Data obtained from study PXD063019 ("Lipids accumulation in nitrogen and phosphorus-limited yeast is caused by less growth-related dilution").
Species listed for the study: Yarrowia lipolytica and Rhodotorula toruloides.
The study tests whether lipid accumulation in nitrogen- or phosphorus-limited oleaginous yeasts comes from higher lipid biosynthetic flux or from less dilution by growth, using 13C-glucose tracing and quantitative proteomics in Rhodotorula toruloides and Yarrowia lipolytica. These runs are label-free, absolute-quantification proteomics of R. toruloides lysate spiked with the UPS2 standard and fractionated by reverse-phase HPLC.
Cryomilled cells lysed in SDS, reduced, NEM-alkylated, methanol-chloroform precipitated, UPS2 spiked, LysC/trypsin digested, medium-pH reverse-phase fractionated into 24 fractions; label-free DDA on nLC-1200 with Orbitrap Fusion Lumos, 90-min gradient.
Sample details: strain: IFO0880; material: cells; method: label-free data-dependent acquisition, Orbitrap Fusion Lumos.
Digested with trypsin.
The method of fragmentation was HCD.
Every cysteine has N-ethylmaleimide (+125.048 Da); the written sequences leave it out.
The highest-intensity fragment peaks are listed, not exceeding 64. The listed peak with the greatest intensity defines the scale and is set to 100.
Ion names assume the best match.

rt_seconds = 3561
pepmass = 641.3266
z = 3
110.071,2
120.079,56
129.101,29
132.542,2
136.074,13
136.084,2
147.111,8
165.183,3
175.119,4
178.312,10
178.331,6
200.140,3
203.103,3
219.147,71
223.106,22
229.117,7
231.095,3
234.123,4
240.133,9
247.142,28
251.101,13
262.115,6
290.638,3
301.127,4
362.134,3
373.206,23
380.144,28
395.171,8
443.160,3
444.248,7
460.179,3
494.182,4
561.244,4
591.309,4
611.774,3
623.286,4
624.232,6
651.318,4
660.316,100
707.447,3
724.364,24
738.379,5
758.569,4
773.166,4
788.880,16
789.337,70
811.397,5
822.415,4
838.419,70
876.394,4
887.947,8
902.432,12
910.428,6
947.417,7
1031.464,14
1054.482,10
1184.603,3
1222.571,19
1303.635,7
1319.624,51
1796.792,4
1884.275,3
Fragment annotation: 147.111 (y1 +K), 373.206 (y3 +PE), 444.248 (y4 +A), 591.309 (y5 +F), 738.379 (y6 +F), 910.428 (y8 +GD), 1054.482 (y10 +GS), 1222.571 (y12 +PA), 1319.624 (y13 +P), 660.316 (y13(2+)), 724.364 (y14(2+) +K), 788.880 (y15(2+) +E), 838.419 (y16(2+) +V), 887.947 (y17(2+) +V), 247.142 (b2 +FV), 1184.603 (b12), 129.101 (y1-H2O), 651.318 (y13-H2O(2+)), 219.147 (a2), 229.117 (int VE), 120.079 (immonium F)
Possible identities:
- FVVEKPPAGSGDFFAPEK 99%
Monoisotopic mass: 1920.9622 Da
Error: -2.2 ppm
Matched intensity: 63%
Backbone bonds with an ion: 13 of 17
Measured neutral mass: 1920.958 Da